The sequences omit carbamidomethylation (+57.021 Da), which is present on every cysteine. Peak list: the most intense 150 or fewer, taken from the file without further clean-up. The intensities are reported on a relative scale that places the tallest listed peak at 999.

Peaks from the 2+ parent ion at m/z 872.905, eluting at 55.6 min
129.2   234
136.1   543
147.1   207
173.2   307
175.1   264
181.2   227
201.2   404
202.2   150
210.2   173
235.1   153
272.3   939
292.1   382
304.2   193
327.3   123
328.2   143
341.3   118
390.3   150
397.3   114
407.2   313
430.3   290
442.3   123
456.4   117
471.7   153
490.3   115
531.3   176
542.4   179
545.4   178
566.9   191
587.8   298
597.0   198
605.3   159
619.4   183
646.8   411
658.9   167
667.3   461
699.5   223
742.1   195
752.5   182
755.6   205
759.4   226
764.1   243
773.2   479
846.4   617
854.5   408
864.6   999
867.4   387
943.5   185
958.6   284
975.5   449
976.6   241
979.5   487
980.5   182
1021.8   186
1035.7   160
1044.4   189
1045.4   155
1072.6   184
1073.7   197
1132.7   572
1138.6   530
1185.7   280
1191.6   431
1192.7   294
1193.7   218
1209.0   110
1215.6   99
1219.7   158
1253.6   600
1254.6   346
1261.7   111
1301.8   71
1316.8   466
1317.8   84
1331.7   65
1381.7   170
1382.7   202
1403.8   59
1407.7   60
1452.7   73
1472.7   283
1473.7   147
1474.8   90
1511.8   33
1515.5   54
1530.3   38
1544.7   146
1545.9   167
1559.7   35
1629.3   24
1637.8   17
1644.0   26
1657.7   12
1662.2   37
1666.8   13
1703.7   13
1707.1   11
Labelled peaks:
175.1,y1 +R
304.2,y2 +E
531.3,y4 +NI
759.4,y6 +DI
846.4,y7 +S
975.5,y8 +E
1138.6,y9 +Y
1253.6,y10 +D
1381.7,y11 +Q
1544.7,y12 +Y
773.2,y12²⁺
1644.0,y13 +V
201.2,b2 +TV
764.1,y12-H2O²⁺
752.5,b6-H2O
173.2,a2
958.6,y8-NH3 or a8
136.1,imm Y
976.6,y8 iso1
1254.6,y10 iso1
1545.9,y12 iso1
Call: TVYQDYESDINIER - 99%
Taxon: Arabidopsis thaliana; Neutral mass: 1743.795 Da; Stretches of unproven order: D9-I10, N11-I12

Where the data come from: Taxon: Arabidopsis thaliana. Sample conditions: material: seedlings; time: 10 days old. Protease used: trypsin. Which instrument? Orbitrap Fusion. Fragments were measured at unit resolution, so match them within 0.5 m/z.